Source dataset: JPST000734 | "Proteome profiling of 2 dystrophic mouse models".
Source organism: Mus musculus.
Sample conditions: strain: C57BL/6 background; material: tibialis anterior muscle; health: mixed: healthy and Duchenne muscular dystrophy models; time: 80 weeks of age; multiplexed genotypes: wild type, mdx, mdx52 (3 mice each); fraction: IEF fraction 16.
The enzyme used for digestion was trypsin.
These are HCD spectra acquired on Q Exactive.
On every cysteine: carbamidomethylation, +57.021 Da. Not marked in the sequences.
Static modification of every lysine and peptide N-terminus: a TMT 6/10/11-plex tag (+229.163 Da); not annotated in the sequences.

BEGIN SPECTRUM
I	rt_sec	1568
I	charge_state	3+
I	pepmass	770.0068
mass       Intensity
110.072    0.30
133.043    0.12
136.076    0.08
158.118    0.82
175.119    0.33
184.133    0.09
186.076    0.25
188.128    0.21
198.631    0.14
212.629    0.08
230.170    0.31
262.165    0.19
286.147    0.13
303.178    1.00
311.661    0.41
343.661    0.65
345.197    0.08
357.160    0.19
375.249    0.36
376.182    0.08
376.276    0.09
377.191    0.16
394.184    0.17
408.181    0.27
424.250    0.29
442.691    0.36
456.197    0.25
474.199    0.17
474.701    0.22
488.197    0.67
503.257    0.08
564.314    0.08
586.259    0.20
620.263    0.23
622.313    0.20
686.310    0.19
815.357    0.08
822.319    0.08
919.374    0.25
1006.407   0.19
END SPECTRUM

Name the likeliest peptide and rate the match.
GHM(ox)DECLTISPSDSDDQR - near certain, 99%

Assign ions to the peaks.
[(110.072, "imm(H)"), (133.043, "imm(C(cam))"), (175.119, "y1"), (212.629, "b2²⁺"), (230.170, "tag ion"), (286.147, "b3²⁺"), (303.178, "y2"), (343.661, "b4²⁺"), (408.181, "b5²⁺"), (424.250, "b2"), (488.197, "b6²⁺"), (586.259, "b8-H2O²⁺"), (620.263, "y5"), (622.313, "b4-CH4SO"), (686.310, "b4"), (815.357, "b5"), (822.319, "y7"), (919.374, "y8"), (1006.407, "y9")]

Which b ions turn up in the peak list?
b2, b3, b4, b5 and b6.

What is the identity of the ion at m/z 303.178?
You are looking at y2 at m/z 303.178, which corresponds to the last 2 residues (QR), charge 1+.